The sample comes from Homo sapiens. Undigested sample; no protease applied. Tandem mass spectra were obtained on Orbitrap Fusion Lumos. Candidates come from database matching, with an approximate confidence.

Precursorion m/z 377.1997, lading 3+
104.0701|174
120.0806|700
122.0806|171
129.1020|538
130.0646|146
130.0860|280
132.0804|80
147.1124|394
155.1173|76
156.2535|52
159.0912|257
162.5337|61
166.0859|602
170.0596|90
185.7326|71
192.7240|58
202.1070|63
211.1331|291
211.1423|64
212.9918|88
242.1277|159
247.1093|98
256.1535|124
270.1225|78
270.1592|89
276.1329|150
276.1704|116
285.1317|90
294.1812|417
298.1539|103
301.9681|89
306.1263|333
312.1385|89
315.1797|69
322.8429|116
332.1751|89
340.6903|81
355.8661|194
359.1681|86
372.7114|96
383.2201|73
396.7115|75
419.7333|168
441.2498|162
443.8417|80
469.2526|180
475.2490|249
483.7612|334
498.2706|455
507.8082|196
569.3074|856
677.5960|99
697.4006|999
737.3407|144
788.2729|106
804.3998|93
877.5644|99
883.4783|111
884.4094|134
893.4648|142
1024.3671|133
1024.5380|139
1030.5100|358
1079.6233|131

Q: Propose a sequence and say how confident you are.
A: VM[+15.9949]WKAGFFK (very strong)

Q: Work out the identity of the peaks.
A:
* 147.1124 = y1
* 294.1812 = y2
* 441.2498 = y3
* 498.2706 = y4
* 569.3074 = y5
* 697.4006 = y6
* 883.4783 = y7
* 1030.5100 = y8
* 247.1093 = b2
* 129.1020 = y1-H2O
* 130.0860 = y1-NH3
* 276.1704 = y2-H2O
* 340.6903 = y6-NH3^2
* 355.8661 = precursor-CH4SO^3
* 276.1329 = internal AGF
* 315.1797 = internal WK
* 120.0806 = Imm-F
* 159.0912 = Imm-W

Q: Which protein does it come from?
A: Integrin alpha-4 (ITGA4, P13612), residues 998 to 1006.

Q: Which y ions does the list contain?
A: y1, y2, y3, y4, y5, y6, y7 and y8.